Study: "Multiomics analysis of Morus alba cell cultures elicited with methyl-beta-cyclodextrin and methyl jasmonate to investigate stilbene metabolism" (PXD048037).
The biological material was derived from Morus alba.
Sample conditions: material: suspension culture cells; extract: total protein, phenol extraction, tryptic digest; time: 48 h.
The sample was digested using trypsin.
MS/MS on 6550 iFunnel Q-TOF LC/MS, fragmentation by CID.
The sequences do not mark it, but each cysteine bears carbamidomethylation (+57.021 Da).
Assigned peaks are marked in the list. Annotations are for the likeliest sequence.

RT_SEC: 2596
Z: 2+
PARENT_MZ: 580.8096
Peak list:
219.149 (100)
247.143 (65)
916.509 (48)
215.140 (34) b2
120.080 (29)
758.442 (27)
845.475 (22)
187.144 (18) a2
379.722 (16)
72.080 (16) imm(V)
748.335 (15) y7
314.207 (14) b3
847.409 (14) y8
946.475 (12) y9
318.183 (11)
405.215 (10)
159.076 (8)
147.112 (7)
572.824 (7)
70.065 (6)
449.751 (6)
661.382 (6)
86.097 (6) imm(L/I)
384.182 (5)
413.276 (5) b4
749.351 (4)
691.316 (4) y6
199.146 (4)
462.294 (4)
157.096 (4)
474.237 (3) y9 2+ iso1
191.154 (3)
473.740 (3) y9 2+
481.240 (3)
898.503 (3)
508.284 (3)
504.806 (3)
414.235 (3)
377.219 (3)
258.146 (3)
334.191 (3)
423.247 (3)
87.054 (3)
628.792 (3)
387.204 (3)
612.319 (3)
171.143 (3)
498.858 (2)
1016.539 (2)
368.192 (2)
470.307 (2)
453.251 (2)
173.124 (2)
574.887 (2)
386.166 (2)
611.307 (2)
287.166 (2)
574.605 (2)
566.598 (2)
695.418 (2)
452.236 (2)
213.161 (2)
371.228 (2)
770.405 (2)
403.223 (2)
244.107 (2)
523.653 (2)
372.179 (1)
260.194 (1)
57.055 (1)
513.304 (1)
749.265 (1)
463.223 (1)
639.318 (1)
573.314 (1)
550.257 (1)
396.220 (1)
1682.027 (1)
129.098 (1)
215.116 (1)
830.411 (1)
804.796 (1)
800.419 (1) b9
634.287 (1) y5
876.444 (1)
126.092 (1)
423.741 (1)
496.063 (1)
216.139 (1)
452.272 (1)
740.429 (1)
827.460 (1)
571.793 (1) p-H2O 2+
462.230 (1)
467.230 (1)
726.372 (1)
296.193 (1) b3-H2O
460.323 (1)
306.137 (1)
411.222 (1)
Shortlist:
1) TIVVGGSEGWR (0.99)
Mods: none | Chemical formula: C51H81N15O16 | Calculated mass: 1159.5986 Da | Explained intensity: 23% | Observed mass: 1159.605 Da | Stretches of unproven order: T1-I2, S7-G9, W10-R11